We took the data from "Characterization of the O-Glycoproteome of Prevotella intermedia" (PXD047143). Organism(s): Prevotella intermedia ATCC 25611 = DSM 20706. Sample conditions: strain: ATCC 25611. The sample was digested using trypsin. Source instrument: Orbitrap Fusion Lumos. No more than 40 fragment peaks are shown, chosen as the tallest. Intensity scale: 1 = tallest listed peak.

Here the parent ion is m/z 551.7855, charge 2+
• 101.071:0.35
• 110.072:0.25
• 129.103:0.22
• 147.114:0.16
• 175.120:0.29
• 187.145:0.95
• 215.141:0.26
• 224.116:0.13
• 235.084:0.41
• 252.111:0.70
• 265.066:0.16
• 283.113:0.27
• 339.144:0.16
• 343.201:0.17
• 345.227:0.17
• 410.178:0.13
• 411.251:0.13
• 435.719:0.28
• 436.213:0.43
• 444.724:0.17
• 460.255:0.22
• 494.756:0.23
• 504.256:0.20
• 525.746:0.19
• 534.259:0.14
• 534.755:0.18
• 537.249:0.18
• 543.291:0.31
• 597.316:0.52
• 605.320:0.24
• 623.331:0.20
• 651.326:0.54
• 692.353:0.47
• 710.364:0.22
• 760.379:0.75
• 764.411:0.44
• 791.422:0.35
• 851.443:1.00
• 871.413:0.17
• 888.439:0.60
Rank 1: TLQYHDVAR (prob. 99%)
Mods: none; Chemical formula: C48H75N15O15; Theoretical neutral mass: 1101.5567 Da; Precursor error: -0.2 ppm; Precursor neutral mass: 1101.556 Da; Order taken from the database: T1-L2, V7-A8
Annotation: 175.120 [y1], 345.227 [y3], 460.255 [y4], 597.316 [y5], 760.379 [y6], 888.439 [y7], 444.724 [y7(2+)], 215.141 [b2], 343.201 [b3], 871.413 [y7-NH3], 435.719 [y7-H2O(2+)], 436.213 [y7-NH3(2+)], 187.145 [a2], 101.071 [imm Q], 110.072 [imm H]
Likely interfering peptide: NHSIFGGNTR (2+), giving 252.111 [b2], 339.144 [b3], 504.256 [y5], 651.326 [y6], 764.411 [y7], 851.443 [y8]